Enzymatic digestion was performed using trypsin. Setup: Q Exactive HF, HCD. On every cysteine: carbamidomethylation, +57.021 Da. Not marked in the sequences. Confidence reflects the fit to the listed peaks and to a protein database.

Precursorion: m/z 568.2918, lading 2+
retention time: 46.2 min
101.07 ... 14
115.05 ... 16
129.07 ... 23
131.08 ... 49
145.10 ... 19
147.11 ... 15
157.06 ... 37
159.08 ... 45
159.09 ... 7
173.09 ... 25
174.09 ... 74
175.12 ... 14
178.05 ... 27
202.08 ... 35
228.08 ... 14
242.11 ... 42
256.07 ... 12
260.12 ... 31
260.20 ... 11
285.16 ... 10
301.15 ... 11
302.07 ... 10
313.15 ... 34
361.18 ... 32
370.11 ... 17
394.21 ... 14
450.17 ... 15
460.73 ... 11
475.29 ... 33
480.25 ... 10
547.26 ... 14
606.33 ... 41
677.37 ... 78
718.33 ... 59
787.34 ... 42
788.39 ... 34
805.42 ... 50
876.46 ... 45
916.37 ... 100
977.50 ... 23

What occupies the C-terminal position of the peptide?
Lysine, K.

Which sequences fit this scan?
SATAQAMSQLK (almost certain, 99%)

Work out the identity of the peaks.
y6 = 677.37, y7 = 805.42, a2 = 131.08, b2 = 159.08, y8 = 876.46, b3-H2O = 242.11, y5 = 606.33, b4-H2O = 313.15, y7-NH3 = 788.39, y4 = 475.29, b3 = 260.12, int. AT = 173.09, int. AT-CO = 145.10, y1 = 147.11, y7-H2O++ = 394.21, immonium Q = 101.07, int. TAQ = 301.15, y2 = 260.20, y9-H2O++ = 480.25

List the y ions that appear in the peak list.
y1, y2, y4, y5, y6, y7 and y8.

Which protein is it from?
Large ribosomal subunit protein bL9 (rplI, A0A3Q8C879, Liquorilactobacillus hordei), residues 37 to 47.

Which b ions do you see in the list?
b2 and b3.

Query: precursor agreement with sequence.
Using the theoretical m/z of 568.2924, one obtains an error of -1.1 ppm.